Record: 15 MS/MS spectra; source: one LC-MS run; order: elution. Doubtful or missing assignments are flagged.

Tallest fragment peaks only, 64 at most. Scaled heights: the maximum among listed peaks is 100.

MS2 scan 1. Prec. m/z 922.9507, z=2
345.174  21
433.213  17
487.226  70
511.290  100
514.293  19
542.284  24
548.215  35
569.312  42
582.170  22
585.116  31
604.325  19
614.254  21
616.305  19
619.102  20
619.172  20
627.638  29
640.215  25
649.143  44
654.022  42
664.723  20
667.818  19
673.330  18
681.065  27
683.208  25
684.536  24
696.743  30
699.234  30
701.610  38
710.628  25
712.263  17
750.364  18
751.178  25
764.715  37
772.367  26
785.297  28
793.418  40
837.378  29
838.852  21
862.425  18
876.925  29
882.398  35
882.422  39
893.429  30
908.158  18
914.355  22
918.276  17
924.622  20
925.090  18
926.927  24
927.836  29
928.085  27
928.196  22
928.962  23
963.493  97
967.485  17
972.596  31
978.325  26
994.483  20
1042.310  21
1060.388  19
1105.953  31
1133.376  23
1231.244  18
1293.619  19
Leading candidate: unidentified

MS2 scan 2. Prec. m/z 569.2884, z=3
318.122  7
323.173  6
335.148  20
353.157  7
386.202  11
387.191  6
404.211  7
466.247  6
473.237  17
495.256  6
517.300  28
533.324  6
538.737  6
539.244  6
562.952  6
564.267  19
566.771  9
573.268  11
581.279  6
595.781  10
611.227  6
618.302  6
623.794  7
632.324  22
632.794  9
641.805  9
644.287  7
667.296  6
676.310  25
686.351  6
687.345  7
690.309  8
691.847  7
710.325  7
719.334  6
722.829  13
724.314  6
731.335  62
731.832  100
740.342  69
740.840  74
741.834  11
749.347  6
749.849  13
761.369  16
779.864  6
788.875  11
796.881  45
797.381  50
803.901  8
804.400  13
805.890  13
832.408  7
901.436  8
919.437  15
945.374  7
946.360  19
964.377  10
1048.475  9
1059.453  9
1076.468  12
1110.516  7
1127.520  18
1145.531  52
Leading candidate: unknown

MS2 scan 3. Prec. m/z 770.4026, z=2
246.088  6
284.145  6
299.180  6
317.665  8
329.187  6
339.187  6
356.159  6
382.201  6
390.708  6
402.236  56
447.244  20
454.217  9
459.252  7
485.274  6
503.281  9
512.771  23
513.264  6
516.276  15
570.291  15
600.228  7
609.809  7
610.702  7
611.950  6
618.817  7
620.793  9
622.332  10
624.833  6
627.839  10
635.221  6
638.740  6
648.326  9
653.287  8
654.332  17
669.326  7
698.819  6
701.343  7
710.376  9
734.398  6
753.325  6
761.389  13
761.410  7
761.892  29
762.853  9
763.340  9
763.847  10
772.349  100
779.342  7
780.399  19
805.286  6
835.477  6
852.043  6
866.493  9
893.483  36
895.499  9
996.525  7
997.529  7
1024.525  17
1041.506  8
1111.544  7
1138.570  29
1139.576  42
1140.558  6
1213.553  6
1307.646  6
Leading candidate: RPIS[Dehydrated]ADSAIMNPASK (long shot, 20%); RPISAD[Dehydrated]SAIMNPASK (long shot, 15%)
The site of the modification is ambiguous.
Peak labels (first sequence): 390.708 (b8²⁺), 402.236 (y4), 447.244 (b9²⁺), 512.771 (b10²⁺), 516.276 (y5), 609.809 (b12-NH3²⁺), 622.332 (b6), 761.389 (p-H2O²⁺), 761.892 (p-NH3²⁺), 780.399 (b8), 893.483 (b9), 996.525 (a10), 997.529 (a10 M+1), 1024.525 (b10), 1138.570 (b11)

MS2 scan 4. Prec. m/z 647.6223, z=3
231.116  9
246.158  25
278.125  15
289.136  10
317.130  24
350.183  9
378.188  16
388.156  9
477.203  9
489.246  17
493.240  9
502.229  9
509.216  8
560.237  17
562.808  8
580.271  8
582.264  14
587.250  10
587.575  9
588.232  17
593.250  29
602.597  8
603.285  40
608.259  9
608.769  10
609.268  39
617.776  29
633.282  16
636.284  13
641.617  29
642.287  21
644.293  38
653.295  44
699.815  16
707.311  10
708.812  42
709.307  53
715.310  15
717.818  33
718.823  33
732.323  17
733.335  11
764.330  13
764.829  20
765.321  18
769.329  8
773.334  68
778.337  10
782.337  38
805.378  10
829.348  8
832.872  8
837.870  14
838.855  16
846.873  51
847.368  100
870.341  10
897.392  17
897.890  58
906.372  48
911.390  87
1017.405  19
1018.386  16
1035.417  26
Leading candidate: FTFEE[Dehydrated]AAKEC[Propionamide]ENQDAR (toss-up, 45%); FTFE[Dehydrated]EAAKEC[Propionamide]ENQDAR (toss-up, 40%)
The site of the modification is ambiguous.
Protein match: Versican core protein (VCAN, P13611); Location: 261-276; Taxon: Homo sapiens
Peak labels (first sequence): 231.116 (b2-H2O), 246.158 (y2), 378.188 (b3-H2O), 489.246 (y4), 509.216 (y8-H2O²⁺), 582.264 (y9²⁺), 603.285 (y5), 608.769 (y10-H2O²⁺), 609.268 (y10-NH3²⁺), 617.776 (y10²⁺), 641.617 (p-H2O³⁺), 644.293 (y11-H2O²⁺), 653.295 (y11²⁺), 699.815 (y12-H2O²⁺), 707.311 (b6), 708.812 (y12²⁺), 709.307 (y12²⁺ M+1), 715.310 (y6-NH3), 732.323 (y6), 764.330 (y13-H2O²⁺), 764.829 (y13-NH3²⁺), 773.334 (y13²⁺), 778.337 (b7), 782.337 (b13-NH3²⁺), 837.870 (y14-H2O²⁺), 846.873 (y14²⁺), 847.368 (y14²⁺ M+1), 897.392 (y15²⁺), 906.372 (y7), 1017.405 (y8-H2O), 1018.386 (y8-NH3), 1035.417 (y8)

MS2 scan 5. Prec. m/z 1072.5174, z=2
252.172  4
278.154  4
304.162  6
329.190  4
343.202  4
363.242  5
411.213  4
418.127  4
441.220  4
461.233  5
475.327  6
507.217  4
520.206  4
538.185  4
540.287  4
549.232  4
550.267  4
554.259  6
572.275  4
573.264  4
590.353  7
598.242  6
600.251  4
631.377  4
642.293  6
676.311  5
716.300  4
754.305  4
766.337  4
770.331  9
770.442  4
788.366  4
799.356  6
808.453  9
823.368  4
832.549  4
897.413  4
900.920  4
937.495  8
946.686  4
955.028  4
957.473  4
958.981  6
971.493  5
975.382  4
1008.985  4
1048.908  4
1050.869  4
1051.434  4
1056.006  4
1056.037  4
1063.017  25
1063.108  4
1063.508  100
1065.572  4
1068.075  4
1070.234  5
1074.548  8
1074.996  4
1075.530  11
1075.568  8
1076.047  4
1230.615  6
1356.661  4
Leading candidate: QTIDNSQGAYQEAFDISKK picked at isotope +1 (likely, 70%)
Peak labels: 343.202 (b3), 475.327 (y4), 554.259 (b5-H2O), 572.275 (b5), 590.353 (y5), 770.331 (b7-NH3), 808.453 (y7), 897.413 (b9-H2O), 900.920 (y16²⁺), 937.495 (y8), 957.473 (y17²⁺), 1063.017 (p-H2O²⁺), 1063.508 (p-NH3²⁺), 1065.572 (y9), 1356.661 (y12)

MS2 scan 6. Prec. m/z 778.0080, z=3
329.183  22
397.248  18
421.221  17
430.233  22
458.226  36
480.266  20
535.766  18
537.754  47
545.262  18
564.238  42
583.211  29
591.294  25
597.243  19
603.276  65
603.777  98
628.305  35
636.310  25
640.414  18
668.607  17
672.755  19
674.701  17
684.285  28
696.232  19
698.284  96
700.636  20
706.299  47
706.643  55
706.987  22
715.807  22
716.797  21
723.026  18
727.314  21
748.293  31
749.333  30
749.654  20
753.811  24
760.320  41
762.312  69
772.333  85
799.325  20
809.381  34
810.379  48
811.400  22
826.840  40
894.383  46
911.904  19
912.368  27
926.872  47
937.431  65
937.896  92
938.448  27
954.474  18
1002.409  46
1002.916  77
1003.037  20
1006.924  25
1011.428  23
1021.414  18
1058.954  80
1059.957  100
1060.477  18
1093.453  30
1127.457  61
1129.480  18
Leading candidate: SQLESHSDQN[Deamidated]MHQAEEWFK (very likely, 90%); SQLESHSDQ[Deamidated]NMHQAEEWFK (long shot, 5%)
The site of the modification is ambiguous.
Modified residues: deamidation on N10; Mass error: +6.8 ppm; Protein match: Neurofilament medium polypeptide (NEFM, P07197); Location: 275-293; Taxon: Homo sapiens
Peak labels (first sequence): 329.183 (b3), 430.233 (a4), 458.226 (b4), 480.266 (y3), 537.754 (y8²⁺), 545.262 (b5), 564.238 (b10²⁺), 591.294 (y4-H2O), 603.276 (y9²⁺), 698.284 (b12²⁺), 715.807 (y11-H2O²⁺), 753.811 (b13-NH3²⁺), 762.312 (b13²⁺), 772.333 (p-NH3³⁺), 809.381 (y6), 894.383 (y14²⁺), 926.872 (b16²⁺), 937.431 (y7), 937.896 (y15²⁺), 1002.409 (y16²⁺), 1002.916 (y16²⁺ M+1), 1058.954 (y17²⁺), 1093.453 (b18²⁺), 1127.457 (b10)

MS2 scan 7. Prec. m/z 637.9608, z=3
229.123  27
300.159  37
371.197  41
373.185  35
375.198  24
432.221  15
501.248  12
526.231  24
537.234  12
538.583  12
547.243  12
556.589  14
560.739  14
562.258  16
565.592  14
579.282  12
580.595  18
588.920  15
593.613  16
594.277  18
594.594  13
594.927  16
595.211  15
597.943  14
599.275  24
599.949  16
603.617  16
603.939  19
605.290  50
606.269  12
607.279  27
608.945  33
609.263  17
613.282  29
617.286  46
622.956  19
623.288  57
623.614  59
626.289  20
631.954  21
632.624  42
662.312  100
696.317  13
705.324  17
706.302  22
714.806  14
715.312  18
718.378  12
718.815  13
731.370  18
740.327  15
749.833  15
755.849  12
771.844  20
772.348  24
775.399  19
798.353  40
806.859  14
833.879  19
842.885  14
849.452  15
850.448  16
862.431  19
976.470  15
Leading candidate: DLAALGDKVNSLGETAER and an iron(III) ion in place of three protons (+52.911 Da), position not fixed by the fragments (very likely, 90%)
Protein match: Spectrin alpha chain, non-erythrocytic 1 (SPTAN1, Q13813); Location: 1281-1298; Taxon: Homo sapiens
Peak labels: 300.159 (b3), 371.197 (b4), 375.198 (y3), 560.739 (b11-NH3²⁺), 605.290 (y5), 631.954 (p-H2O³⁺), 662.312 (y6), 714.806 (y13²⁺), 715.312 (y13²⁺ M+1), 718.815 (b14²⁺), 775.399 (y7), 798.353 (y15-NH3²⁺), 806.859 (y15²⁺), 833.879 (y16-NH3²⁺), 862.431 (y8), 976.470 (y9)

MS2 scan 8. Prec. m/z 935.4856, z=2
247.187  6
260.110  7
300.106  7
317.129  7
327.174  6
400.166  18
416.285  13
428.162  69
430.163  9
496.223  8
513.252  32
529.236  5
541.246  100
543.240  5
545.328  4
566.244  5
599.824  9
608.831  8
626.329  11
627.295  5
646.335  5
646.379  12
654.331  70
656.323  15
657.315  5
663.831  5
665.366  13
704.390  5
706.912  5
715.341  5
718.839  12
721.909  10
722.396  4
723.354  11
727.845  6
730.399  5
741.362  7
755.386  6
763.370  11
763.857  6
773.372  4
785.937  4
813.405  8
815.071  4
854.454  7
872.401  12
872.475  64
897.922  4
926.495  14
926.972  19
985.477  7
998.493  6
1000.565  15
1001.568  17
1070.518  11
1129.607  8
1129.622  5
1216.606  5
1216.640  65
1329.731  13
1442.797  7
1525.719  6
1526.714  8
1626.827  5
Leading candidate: [Glu->pyro-Glu]-EGMQLISEKPETEAVVK (likely, 75%)
Peak labels: 300.106 (b3), 317.129 (internal-GMQ), 400.166 (a4), 416.285 (y4), 428.162 (b4), 513.252 (a5), 541.246 (b5), 545.328 (y5), 599.824 (y11-H2O²⁺), 608.831 (y11²⁺), 626.329 (a6), 627.295 (internal-PETEAV), 646.379 (y6), 654.331 (b6), 665.366 (y12²⁺), 718.839 (b13-H2O²⁺), 721.909 (y13²⁺), 723.354 (b7-H2O), 727.845 (b13²⁺), 741.362 (b7), 763.370 (b14²⁺), 785.937 (y14²⁺), 854.454 (y8-H2O), 872.475 (y8), 926.495 (p-H2O²⁺), 926.972 (p-NH3²⁺), 998.493 (b9), 1000.565 (y9), 1001.568 (y9 M+1), 1129.607 (y10), 1216.640 (y11), 1329.731 (y12), 1442.797 (y13), 1525.719 (b14), 1526.714 (b14 M+1)

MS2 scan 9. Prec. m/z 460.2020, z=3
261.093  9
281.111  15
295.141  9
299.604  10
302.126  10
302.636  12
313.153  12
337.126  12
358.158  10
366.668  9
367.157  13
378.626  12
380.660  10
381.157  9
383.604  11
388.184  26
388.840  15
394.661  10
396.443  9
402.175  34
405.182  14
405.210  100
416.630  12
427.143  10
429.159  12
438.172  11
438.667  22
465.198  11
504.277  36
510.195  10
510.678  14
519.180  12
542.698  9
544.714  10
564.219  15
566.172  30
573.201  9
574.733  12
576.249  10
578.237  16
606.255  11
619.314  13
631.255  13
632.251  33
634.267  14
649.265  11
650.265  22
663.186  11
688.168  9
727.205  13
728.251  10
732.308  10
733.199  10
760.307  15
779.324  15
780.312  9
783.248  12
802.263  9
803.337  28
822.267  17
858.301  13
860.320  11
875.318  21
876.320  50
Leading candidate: LVFFAEDVGSNK, carrying an iron(III) ion in place of three protons (+52.911 Da) at an undetermined site (toss-up, 40%)
Peak labels: 388.184 (y4-NH3), 405.210 (y4), 504.277 (y5), 510.195 (y9²⁺), 619.314 (y6), 783.248 (y7-H2O), 875.318 (b7)

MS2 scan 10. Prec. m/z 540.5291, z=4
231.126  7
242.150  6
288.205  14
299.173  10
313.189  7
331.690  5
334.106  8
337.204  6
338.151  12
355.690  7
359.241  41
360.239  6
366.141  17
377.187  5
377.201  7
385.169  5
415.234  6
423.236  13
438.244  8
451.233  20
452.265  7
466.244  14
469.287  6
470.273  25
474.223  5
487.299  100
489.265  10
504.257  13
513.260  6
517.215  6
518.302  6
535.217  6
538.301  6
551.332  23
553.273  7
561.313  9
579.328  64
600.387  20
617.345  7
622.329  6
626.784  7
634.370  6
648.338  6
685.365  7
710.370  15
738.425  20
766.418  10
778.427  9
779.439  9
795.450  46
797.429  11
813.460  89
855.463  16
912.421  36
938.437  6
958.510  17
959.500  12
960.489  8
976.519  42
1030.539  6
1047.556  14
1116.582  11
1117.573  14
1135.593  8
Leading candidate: KHEALMSDLSAYGSS[Dehydrated]IQALR (toss-up, 45%); KHEALMSDLSAYGS[Dehydrated]SIQALR (toss-up, 45%)
The site of the modification is ambiguous.
Protein match: Spectrin alpha chain, non-erythrocytic 1 (SPTAN1, Q13813); Location: 931-950; Taxon: Homo sapiens
Peak labels (first sequence): 242.150 (internal-IQ), 288.205 (y2), 313.189 (internal-IQA), 334.106 (internal-MSD), 355.690 (b6²⁺), 359.241 (y3), 438.244 (a4), 451.233 (internal-HEAL), 466.244 (b4), 469.287 (y4-H2O), 470.273 (y4-NH3), 487.299 (y4), 504.257 (b9-H2O²⁺), 513.260 (b9²⁺), 551.332 (a5), 561.313 (b5-H2O), 579.328 (b5), 600.387 (y5), 710.370 (b6), 738.425 (y7-H2O), 795.450 (y8-H2O), 813.460 (y8), 912.421 (b8), 958.510 (y9-H2O), 959.500 (y9-NH3), 976.519 (y9), 1030.539 (y10-NH3), 1047.556 (y10), 1116.582 (y11-H2O), 1117.573 (y11-NH3)

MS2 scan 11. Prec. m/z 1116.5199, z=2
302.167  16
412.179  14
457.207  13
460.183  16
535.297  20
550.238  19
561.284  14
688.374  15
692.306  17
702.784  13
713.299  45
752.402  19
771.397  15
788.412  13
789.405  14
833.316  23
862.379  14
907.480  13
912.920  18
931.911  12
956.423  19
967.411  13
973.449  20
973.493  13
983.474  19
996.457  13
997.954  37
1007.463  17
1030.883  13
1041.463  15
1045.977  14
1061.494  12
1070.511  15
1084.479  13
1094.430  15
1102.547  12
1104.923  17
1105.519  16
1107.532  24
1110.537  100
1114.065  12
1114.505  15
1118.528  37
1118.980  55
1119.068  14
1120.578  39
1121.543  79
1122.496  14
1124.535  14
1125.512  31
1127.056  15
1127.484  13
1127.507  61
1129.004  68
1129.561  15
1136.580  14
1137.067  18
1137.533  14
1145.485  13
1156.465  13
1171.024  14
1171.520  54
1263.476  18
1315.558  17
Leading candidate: TISASTQVQGGDFNLYEN[Deamidated]MR (long shot, 25%); TISASTQVQGGDFNLYENMR[Deamidated] (long shot, 20%)
The site of the modification is ambiguous.
Peak labels (first sequence): 302.167 (b3), 550.238 (y4), 561.284 (b6), 713.299 (y5), 771.397 (b8-NH3), 788.412 (b8), 973.493 (b10), 1107.532 (p-H2O²⁺)

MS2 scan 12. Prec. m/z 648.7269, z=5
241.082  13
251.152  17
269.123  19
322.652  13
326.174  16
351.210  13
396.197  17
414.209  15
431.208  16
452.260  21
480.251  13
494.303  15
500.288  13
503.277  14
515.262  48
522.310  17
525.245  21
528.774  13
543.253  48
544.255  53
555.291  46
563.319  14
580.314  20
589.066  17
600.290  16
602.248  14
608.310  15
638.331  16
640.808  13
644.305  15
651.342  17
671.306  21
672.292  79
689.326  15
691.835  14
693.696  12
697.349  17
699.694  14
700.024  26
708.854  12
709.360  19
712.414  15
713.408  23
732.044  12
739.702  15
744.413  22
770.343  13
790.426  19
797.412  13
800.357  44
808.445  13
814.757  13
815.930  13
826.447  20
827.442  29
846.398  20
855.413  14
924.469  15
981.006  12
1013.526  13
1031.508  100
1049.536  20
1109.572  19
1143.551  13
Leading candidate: ERQEEQSAAIHISETLEQKPHFESSTVK picked at isotope +1 (toss-up, 45%); ERQEEQSAAIHISETLEQ[Deamidated]KPHFESSTVK (toss-up, 40%)
The extra dalton could be deamidation or an isotope peak.
Protein match: Band 4.1-like protein 3 (EPB41L3, Q9Y2J2); Location: 925-952; Taxon: Homo sapiens
Peak labels (first sequence): 269.123 (b2-NH3), 396.197 (b3-H2O), 414.209 (b3), 503.277 (y5-H2O), 515.262 (a4), 525.245 (b4-H2O), 543.253 (b4), 544.255 (b4 M+1), 580.314 (y10²⁺), 608.310 (b16³⁺), 644.305 (a5), 672.292 (b5), 699.694 (y18³⁺), 700.024 (y18³⁺ M+1), 708.854 (y12²⁺), 709.360 (y12²⁺ M+1), 797.412 (y7), 800.357 (b6), 815.930 (y14²⁺), 846.398 (b15-H2O²⁺), 855.413 (b15²⁺), 1031.508 (y9)

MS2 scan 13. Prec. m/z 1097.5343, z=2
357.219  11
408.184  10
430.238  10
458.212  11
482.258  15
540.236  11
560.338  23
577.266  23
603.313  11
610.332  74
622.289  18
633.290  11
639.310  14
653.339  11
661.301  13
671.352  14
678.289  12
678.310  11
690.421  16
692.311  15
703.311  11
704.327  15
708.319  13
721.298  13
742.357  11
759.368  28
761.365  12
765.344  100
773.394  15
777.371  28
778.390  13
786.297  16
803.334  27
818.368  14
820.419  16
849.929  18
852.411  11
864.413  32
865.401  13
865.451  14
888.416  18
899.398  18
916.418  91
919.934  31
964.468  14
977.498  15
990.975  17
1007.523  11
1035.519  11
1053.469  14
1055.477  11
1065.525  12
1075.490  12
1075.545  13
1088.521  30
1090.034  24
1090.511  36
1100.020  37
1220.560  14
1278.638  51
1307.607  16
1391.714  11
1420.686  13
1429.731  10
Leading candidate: VNAAM[Oxidation]N[Deamidated]GQLPFAVVGSMDEVK (very likely, 85%)
Modified residues: oxidation on M5 and deamidation on N6; Mass error: +4.3 ppm; Protein match: Septin-10 (SEPTIN10, Q9P0V9); Location: 249-269; Taxon: Homo sapiens
Peak labels: 708.319 (y6), 765.344 (y7), 803.334 (b8), 864.413 (y8), 899.398 (b9-NH3), 916.418 (b9), 919.934 (y17²⁺), 990.975 (y19²⁺), 1065.525 (p-CH4SO²⁺), 1088.521 (p-H2O²⁺), 1278.638 (y12), 1391.714 (y13)

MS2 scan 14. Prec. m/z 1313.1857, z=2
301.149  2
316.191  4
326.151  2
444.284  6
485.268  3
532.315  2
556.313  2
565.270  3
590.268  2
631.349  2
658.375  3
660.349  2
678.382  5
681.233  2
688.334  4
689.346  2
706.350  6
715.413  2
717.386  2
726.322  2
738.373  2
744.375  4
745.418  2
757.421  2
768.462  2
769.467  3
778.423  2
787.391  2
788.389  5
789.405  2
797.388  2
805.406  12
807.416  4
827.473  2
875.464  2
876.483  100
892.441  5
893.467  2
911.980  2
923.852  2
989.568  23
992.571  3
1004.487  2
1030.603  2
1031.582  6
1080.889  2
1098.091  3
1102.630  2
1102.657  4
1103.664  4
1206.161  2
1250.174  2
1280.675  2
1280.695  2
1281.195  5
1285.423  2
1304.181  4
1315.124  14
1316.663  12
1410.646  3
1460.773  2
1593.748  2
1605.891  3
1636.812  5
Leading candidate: ESVNYLVSQQN[Deamidated]M[Oxidation]LLIPTSFSPLK (toss-up, 50%); ESVNYLVSQQNM[Oxidation]LLIPTSFSPLK picked at isotope +1 (long shot, 20%); ESVNYLVSQQ[Deamidated]NM[Oxidation]LLIPTSFSPLK (long shot, 10%); ESVNYLVSQ[Deamidated]QNM[Oxidation]LLIPTSFSPLK (long shot, 5%)
Protein match: Protein NipSnap homolog 3A (NIPSNAP3A, Q9UFN0); Location: 225-247; Taxon: Homo sapiens
Peak labels (first sequence): 444.284 (y4), 678.382 (y6), 688.334 (b6-H2O), 706.350 (b6), 787.391 (b7-H2O), 788.389 (b7-NH3), 805.406 (b7), 876.483 (y8), 892.441 (b8), 989.568 (y9), 1102.657 (y10), 1103.664 (y10 M+1), 1304.181 (p-H2O²⁺), 1410.646 (b12), 1460.773 (y13-NH3), 1636.812 (b14)

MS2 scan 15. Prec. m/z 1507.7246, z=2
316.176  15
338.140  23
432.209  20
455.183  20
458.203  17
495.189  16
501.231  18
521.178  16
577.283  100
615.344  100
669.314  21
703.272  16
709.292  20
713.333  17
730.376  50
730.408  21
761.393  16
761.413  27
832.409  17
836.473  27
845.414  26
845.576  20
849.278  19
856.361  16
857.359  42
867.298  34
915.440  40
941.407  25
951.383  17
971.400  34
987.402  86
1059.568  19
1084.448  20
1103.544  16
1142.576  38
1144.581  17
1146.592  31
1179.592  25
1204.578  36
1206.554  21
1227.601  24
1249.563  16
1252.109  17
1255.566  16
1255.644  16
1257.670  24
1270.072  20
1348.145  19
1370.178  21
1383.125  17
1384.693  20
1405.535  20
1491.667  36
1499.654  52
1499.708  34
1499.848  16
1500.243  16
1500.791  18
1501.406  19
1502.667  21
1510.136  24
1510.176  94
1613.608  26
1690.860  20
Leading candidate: unknown

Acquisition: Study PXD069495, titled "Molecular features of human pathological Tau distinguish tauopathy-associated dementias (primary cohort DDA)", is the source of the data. The analysed material came from Homo sapiens. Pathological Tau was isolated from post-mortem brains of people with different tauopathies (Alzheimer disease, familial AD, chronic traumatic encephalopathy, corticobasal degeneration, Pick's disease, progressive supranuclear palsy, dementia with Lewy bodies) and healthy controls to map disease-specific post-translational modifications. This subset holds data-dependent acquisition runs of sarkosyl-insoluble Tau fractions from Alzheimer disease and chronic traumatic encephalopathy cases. Cortex homogenised, sarkosyl-insoluble fraction isolated by ultracentrifugation, FASP trypsin digestion with acrylamide alkylation, C18 desalting; nanoElute C18 90 min gradient on timsTOF Pro in DDA-PASEF mode. Experimental condition: material: cerebral cortex; clinical group: Alzheimer disease; extract: sarkosyl-insoluble fraction. Enzyme: trypsin. Measured on timsTOF Pro.